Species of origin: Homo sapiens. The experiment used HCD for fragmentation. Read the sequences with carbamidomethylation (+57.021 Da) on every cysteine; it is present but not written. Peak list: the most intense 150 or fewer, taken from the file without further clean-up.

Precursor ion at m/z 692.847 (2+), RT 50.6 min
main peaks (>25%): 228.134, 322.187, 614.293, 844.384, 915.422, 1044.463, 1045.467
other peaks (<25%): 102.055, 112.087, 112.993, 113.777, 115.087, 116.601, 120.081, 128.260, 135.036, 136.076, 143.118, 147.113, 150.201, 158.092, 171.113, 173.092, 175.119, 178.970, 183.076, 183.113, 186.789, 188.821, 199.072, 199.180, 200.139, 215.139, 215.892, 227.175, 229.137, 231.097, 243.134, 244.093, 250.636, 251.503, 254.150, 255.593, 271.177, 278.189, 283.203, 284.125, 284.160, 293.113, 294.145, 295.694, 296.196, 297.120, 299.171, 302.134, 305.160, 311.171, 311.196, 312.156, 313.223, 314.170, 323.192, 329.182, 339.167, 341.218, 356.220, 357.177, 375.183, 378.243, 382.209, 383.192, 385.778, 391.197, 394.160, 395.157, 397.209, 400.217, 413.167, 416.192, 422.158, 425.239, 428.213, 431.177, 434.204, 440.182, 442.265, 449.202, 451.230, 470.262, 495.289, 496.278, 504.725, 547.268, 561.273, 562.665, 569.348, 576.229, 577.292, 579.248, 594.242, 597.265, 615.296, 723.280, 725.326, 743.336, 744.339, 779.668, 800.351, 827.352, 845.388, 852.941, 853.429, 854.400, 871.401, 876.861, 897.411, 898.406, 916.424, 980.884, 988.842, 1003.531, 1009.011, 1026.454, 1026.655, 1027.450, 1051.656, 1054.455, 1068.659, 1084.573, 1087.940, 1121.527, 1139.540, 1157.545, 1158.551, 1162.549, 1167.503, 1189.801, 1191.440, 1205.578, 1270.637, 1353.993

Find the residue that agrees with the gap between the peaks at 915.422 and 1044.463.
It works out to 129.041, which fits glutamate (E) (residue mass 129.043).

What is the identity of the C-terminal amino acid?
Residue: arginine (R).

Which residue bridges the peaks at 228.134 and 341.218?
The interval measures 113.084 and matches leucine or isoleucine (L/I), residue mass 113.084.

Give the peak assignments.
175.119 y1 +R, 322.187 y2 +F, 451.230 y3 +E, 614.293 y4 +Y, 743.336 y5 +E, 844.384 y6 +T, 915.422 y7 +A, 1044.463 y8 +E, 1157.545 y9 +L, 1270.637 y10 +L, 228.134 b3 +GGL, 341.218 b4 +L, 470.262 b5 +E, 158.092 y1-NH3, 305.160 y2-NH3, 434.204 y3-NH3, 597.265 y4-NH3, 725.326 y5-H2O, 827.352 y6-NH3, 897.411 y7-H2O, 1026.454 y8-H2O, 1139.540 y9-H2O, 200.139 a3, 313.223 a4, 442.265 a5, 143.118 int(GL-CO), 171.113 int(GL), 173.092 int(AT), 199.180 int(LL-CO), 215.139 int(LE-CO), 227.175 int(LL), 231.097 int(TE), 243.134 int(LE), 284.125 int(EAT-H2O), 293.113 int(EY), 302.134 int(EAT), 314.170 int(LEA), 356.220 int(LLE), 394.160 int(TEY), 422.158 int(EYE), 431.177 int(EATE), 440.182 int(YEF), 102.055 Imm-E, 112.087 Imm-R-NH3, 120.081 Imm-F, 136.076 Imm-Y, 229.137 b3 isotope, 323.192 y2 isotope, 615.296 y4 isotope, 744.339 y5 isotope, 845.388 y6 isotope, 916.424 y7 isotope, 1027.450 y8-H2O isotope, 1045.467 y8 isotope, 1158.551 y9 isotope

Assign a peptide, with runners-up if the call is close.
* GGLLEATEYEFR, probability 0.99